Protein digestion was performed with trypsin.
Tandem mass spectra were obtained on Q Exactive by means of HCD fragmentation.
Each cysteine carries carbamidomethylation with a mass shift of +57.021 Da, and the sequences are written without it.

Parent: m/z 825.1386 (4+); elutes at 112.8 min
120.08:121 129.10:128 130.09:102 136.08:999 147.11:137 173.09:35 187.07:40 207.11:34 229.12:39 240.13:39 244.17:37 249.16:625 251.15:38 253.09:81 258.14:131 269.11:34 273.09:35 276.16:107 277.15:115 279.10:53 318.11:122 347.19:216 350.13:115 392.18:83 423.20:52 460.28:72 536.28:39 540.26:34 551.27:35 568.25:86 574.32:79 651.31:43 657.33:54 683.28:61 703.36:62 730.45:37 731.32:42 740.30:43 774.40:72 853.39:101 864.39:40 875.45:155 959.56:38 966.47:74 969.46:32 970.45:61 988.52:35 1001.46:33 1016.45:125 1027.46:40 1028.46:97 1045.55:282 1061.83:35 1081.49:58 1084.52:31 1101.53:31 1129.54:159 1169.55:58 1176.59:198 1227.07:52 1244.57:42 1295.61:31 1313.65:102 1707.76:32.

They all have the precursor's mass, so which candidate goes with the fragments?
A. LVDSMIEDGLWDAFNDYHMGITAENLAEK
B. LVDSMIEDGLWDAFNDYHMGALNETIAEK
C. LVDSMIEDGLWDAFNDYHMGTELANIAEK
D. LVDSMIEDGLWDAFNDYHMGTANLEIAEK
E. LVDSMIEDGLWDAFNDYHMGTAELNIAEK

Select A (LVDSMIEDGLWDAFNDYHMGITAENLAEK). b and y ions matched in the spectrum: 14 for A, 11 for B, 12 for C, 11 for D and 12 for E.

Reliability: 0.90
Peak labels: 147.11: y1 | 276.16: y2 | 347.19: y3 | 460.28: y4 | 574.32: y5 | 703.36: y6 | 774.40: y7 | 875.45: y8 | 1045.55: y10 | 1176.59: y11 | 1313.65: y12 | 657.33: y12 2+ | 853.39: y15 2+ | 1169.55: y20 2+ | 129.10: y1-H2O | 130.09: y1-NH3 | 258.14: y2-H2O | 173.09: internal TA | 187.07: internal DA | 269.11: internal HM | 279.10: internal DY | 120.08: imm(F) | 136.08: imm(Y)